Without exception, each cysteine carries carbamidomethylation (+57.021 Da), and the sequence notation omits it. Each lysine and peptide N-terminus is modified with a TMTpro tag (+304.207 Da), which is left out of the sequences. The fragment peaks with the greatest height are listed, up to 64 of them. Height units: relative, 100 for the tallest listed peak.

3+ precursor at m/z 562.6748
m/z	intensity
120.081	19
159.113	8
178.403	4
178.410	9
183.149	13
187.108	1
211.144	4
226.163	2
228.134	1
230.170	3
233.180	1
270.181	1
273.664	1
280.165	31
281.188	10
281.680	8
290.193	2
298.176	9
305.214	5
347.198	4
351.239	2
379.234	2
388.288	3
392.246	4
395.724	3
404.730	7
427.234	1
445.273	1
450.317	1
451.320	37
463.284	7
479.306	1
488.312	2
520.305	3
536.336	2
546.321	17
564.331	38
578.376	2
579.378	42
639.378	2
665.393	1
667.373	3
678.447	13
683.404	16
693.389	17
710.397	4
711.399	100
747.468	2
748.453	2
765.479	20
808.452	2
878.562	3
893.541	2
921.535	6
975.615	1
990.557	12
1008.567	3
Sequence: LLYAGADVQK
ID confidence: confident
Chemical formula: C65[13C]14H130N14[15N]4O21
Calculated mass: 1685.0009 Da
Mass error: +1.0 ppm
Explained intensity: 30%
Backbone bonds with an ion: 5 of 9
Protein: Ankyrin repeat and SOCS box protein 5 (ASB5, Q8WWX0)
Protein positions: 220-229
Taxon: Homo sapiens
Precursor neutral mass: 1685.003 Da
Order not fixed by the main ion series: L1-A4, G5-A6
Ions assigned:
226.163 → y1^2+
281.680 → y2-NH3^2+
290.193 → y2^2+
305.214 → whole tag
451.320 → y1
579.378 → y2
678.447 → y3
747.468 → b4-H2O
765.479 → b4
893.541 → b6
921.535 → y6
990.557 → b7-H2O
1008.567 → b7

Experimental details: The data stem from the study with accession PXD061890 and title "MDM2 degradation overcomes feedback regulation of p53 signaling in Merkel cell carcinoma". Biological source: Homo sapiens. The peptides come from proteins digested with trypsin. Instrument = Orbitrap Fusion Lumos; fragmentation = HCD.